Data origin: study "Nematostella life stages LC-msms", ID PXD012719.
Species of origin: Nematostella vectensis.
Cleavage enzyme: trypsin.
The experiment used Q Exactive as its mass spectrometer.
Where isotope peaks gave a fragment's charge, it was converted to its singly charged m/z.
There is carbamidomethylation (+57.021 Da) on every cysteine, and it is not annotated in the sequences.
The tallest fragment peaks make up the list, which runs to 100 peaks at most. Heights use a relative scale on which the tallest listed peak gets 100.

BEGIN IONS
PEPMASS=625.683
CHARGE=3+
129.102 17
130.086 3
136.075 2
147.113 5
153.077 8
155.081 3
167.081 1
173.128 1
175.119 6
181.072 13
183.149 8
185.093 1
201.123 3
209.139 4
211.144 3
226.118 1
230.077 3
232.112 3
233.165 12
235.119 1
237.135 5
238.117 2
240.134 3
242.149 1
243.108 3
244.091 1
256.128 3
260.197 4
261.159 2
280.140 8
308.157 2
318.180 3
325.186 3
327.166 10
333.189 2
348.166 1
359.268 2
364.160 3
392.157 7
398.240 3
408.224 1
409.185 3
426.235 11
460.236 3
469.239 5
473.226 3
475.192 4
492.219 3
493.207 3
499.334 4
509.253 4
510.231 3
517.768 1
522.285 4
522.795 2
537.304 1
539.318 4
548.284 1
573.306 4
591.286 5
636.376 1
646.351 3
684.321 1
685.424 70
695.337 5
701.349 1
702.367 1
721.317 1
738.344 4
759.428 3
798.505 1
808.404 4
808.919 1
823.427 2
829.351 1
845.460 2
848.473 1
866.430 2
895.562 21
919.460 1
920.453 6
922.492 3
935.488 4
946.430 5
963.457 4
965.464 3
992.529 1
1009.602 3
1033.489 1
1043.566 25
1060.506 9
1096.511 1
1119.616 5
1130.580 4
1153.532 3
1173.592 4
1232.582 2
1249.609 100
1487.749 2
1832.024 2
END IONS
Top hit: [+43.0058]-HVETVEKNPLPSAAVLK
Estimated confidence: 0.90
Other possibilities: none close
Modified residues: carbamylation on the N-terminus
Elemental formula: C83H139N23O26
Cleavages seen: 12 of 16
Measured neutral mass: 1874.027 Da
Order not shown by the fragments: V5-E6, P11-A14
Fragment ions: {"129.102": "y_1-H2O", "130.086": "y_1-NH3", "147.113": "y_1", "153.077": "a_1", "181.072": "b_1", "238.117": "internal PSA-H2O", "242.149": "internal AAV", "256.128": "internal PSA", "260.197": "y_2", "280.140": "b_2", "325.186": "internal NPL", "327.166": "internal PSAA", "359.268": "y_3", "409.185": "b_3", "426.235": "internal PSAAV", "469.239": "internal EKNP", "492.219": "b_4-H2O", "510.231": "b_4", "537.304": "internal PLPSAA", "539.318": "internal PSAAVL", "591.286": "b_5-H2O", "685.424": "y_7", "738.344": "b_6", "798.505": "y_8", "866.430": "b_7", "895.562": "y_9", "963.457": "b_8-NH3", "1009.602": "y_10", "1060.506": "b_9-NH3", "1173.592": "b_10-NH3"}